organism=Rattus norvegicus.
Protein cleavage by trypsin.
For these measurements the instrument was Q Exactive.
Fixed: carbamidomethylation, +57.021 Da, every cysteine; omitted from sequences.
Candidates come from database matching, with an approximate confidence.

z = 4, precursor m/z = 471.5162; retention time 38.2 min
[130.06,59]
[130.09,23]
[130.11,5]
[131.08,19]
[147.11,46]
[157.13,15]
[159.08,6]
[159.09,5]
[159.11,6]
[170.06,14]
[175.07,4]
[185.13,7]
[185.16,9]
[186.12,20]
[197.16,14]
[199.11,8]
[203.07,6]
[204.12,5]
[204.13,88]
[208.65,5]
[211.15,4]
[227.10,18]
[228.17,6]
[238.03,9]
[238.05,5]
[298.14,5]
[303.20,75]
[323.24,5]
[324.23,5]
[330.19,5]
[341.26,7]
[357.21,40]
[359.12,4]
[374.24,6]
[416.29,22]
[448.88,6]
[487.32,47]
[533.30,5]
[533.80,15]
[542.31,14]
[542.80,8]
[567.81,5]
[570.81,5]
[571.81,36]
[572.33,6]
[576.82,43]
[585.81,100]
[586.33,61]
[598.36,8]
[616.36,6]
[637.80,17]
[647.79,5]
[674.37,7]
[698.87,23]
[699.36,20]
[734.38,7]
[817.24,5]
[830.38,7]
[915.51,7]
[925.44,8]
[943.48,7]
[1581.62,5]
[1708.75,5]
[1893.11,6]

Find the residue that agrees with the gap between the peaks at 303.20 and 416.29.
The gap is 113.09, which matches leucine or isoleucine (L/I), residue mass 113.08.

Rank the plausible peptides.
1. KVLMDGVRPSSPEALVGK [0.99]

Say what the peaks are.
y1 147.11
y2 204.13
y3 303.20
y4 416.29
y4^2 208.65
y5 487.32
y6 616.36
y7^2 357.21
b2 228.17
b3 341.26
b10^2 542.31
b11^2 585.81
b13^2 698.87
b14^2 734.38
y1-17 130.09
y2-18 186.12
y6-18 598.36
b2-17 211.15
b3-18 323.24
b3-17 324.23
b10-18^2 533.30
b11-18^2 576.82
internal AL-28 157.13
internal SS 175.07
internal AL 185.13
internal PE-28 199.11
internal PE 227.10
internal PEA 298.14